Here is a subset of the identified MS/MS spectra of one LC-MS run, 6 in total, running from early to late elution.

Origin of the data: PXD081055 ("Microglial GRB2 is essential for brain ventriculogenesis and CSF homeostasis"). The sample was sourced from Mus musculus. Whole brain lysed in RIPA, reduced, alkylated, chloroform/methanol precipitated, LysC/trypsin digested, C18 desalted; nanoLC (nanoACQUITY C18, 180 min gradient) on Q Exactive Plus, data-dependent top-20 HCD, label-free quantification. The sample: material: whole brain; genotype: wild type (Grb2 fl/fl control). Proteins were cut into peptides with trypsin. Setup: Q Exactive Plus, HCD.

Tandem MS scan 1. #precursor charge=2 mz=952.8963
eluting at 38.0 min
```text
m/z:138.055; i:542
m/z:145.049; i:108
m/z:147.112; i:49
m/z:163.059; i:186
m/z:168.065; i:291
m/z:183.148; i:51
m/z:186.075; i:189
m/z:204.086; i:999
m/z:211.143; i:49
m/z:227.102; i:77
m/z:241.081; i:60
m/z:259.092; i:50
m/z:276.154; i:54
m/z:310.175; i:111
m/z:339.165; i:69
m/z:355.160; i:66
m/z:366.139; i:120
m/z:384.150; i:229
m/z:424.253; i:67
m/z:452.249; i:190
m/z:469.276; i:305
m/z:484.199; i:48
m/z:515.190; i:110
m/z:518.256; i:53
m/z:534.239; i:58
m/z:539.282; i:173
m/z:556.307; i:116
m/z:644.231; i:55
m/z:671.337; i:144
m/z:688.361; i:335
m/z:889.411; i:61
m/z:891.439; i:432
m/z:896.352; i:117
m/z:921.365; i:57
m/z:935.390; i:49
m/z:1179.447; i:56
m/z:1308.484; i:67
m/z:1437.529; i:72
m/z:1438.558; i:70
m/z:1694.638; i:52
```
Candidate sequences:
#1 LPEQEEEEEEEEEEK (0.90)
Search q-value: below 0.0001
From protein: Protein phosphatase 1F (Ppm1f, Q8CGA0)
Peak identities: 147.11 y1 | 276.15 y2 | 534.24 y4 | 921.37 y7 | 1179.45 y9 | 1308.48 y10 | 1437.53 y11 | 1694.64 y13 | 896.35 y14++ | 211.14 b2 | 183.15 a2

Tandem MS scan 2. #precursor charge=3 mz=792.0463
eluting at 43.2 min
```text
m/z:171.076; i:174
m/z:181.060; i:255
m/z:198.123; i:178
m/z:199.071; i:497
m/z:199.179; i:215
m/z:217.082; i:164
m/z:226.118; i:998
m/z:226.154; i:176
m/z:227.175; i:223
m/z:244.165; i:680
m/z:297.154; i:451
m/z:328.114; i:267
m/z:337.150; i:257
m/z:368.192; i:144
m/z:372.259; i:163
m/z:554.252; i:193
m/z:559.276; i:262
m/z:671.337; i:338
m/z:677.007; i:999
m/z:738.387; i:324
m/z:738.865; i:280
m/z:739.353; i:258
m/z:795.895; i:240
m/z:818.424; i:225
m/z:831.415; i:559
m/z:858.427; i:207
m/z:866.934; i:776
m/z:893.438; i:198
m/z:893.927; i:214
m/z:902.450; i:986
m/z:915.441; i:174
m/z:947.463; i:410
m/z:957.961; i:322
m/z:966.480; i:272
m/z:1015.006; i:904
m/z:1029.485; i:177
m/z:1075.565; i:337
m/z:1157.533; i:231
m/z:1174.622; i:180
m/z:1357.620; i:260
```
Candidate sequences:
#1 ESEPQAAADATEVKESTEEKPK (0.99)
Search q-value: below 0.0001
From protein: Brain acid soluble protein 1 (Basp1, Q91XV3)
Peak identities: 244.17 y2 | 372.26 y3 | 818.42 y7 | 947.46 y8 | 1075.57 y9 | 1174.62 y10 | 738.39 y13++ | 795.90 y14++ | 831.42 y15++ | 866.93 y16++ | 902.45 y17++ | 966.48 y18++ | 1015.01 y19++ | 677.01 y19+++ | 217.08 b2 | 226.15 y2-H2O | 858.43 y16-NH3++ | 893.44 y17-H2O++ | 893.93 y17-NH3++ | 957.96 y18-NH3++ | 199.07 b2-H2O | 328.11 b3-H2O | 198.12 internal PQ-CO | 226.12 internal PQ | 297.15 internal PQA | 368.19 internal PQAA | 554.25 internal PQAAAD

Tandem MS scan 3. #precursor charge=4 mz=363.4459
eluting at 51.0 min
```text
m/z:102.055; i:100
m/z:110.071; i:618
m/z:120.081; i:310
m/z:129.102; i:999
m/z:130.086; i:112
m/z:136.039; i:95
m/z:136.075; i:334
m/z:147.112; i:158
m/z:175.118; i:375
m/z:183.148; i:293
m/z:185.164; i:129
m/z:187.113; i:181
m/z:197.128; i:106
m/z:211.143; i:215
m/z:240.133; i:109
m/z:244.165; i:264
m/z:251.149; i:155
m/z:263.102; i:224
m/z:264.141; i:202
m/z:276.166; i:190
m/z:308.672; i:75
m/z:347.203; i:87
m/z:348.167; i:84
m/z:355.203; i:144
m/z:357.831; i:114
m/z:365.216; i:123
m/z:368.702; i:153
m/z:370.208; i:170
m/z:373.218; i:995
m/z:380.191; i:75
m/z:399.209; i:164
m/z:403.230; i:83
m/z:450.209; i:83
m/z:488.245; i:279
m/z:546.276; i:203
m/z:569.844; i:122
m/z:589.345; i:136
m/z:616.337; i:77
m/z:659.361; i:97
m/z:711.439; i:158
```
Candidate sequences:
#1 NEVHLEIKDPTR (0.99)
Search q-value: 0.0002
From protein: Neuronal cell adhesion molecule (Nrcam, Q810U4)
Peak identities: 175.12 y1 | 276.17 y2 | 373.22 y3 | 187.11 y3++ | 488.25 y4 | 616.34 y5 | 308.67 y5++ | 365.22 y6++ | 370.21 y9+++ | 403.23 y10+++ | 380.19 internal HLE | 102.06 imm. E | 110.07 imm. H

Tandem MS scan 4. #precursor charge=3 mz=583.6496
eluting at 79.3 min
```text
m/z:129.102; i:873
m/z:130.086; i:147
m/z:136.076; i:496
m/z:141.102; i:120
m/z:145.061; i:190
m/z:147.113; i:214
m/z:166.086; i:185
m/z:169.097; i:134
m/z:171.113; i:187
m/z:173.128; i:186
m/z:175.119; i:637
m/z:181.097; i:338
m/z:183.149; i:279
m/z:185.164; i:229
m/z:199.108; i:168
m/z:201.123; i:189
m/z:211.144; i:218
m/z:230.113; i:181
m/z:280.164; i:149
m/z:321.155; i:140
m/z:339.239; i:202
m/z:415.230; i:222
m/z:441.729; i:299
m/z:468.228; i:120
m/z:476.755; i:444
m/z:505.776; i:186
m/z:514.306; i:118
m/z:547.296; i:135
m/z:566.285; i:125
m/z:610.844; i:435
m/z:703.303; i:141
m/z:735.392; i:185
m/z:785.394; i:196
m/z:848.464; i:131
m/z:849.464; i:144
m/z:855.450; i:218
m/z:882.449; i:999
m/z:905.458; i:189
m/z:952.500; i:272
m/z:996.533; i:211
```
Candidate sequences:
#1 SGSPTVPIKPPC[Carbamidomethyl]IPNGK (0.90)
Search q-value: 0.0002
From protein: Calcium/calmodulin-dependent protein kinase type II subunit delta (Camk2d, Q6PHZ2)
Peak identities: 147.11 y1 | 415.23 y4 | 785.39 y7 | 882.45 y8 | 441.73 y8++ | 505.78 y9++ | 610.84 y11++ | 145.06 b2 | 129.10 y1-H2O | 130.09 y1-NH3 | 339.24 internal PIK | 468.23 internal PPC[Carbamidomethyl]I

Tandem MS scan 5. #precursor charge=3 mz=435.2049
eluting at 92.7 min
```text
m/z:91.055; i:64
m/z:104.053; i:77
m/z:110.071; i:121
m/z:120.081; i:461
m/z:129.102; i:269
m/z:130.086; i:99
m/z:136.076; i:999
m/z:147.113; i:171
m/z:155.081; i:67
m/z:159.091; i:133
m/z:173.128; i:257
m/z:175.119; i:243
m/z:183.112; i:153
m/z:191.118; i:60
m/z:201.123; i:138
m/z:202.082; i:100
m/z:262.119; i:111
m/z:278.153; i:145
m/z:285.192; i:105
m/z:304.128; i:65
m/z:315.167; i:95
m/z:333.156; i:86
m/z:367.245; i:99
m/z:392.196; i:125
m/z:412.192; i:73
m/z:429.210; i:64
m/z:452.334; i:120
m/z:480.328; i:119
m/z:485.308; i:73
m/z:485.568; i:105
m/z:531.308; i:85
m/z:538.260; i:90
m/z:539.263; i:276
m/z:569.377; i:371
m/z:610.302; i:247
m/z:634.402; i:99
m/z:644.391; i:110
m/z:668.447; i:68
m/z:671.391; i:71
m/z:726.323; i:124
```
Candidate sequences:
#1 NSLESYAFNMK (0.99)
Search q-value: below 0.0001
From protein: Heat shock cognate 71 kDa protein (Hspa8, P63017)
Peak identities: 147.11 y1 | 278.15 y2 | 392.20 y3 | 539.26 y4 | 610.30 y5 | 202.08 b2 | 315.17 b3 | 129.10 y1-H2O | 130.09 y1-NH3 | 173.13 internal SL-CO | 183.11 internal SL-H2O | 201.12 internal SL | 262.12 internal FN | 333.16 internal AFN | 104.05 imm. M | 120.08 imm. F | 136.08 imm. Y

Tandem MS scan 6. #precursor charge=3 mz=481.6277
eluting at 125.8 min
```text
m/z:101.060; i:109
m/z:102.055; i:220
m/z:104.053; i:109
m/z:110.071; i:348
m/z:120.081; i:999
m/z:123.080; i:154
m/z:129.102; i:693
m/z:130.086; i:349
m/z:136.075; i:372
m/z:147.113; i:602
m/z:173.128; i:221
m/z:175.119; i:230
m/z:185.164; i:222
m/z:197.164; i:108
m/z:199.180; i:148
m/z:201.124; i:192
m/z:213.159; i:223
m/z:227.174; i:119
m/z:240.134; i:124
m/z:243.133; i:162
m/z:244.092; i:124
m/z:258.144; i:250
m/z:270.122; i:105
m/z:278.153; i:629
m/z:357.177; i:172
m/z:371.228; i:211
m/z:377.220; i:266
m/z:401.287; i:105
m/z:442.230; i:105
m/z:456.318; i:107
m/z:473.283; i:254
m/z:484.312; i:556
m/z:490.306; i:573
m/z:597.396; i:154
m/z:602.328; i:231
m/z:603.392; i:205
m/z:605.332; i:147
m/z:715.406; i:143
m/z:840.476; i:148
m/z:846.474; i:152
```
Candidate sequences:
#1 KELIINEILVMK (0.99)
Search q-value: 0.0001
From protein: Serine/threonine-protein kinase PAK 2 (Pak2, Q8CIN4)
Peak identities: 147.11 y1 | 278.15 y2 | 377.22 y3 | 490.31 y4 | 603.39 y5 | 846.47 y7 | 258.14 b2 | 371.23 b3 | 484.31 b4 | 597.40 b5 | 840.48 b7 | 129.10 y1-H2O | 130.09 y1-NH3 | 473.28 y4-NH3 | 715.41 y6-NH3 | 240.13 b2-H2O | 456.32 a4 | 185.16 internal LV-CO | 199.18 internal LI-CO | 213.16 internal LV | 227.17 internal LI | 243.13 internal EL | 244.09 internal NE | 357.18 internal INE | 102.06 imm. E | 104.05 imm. M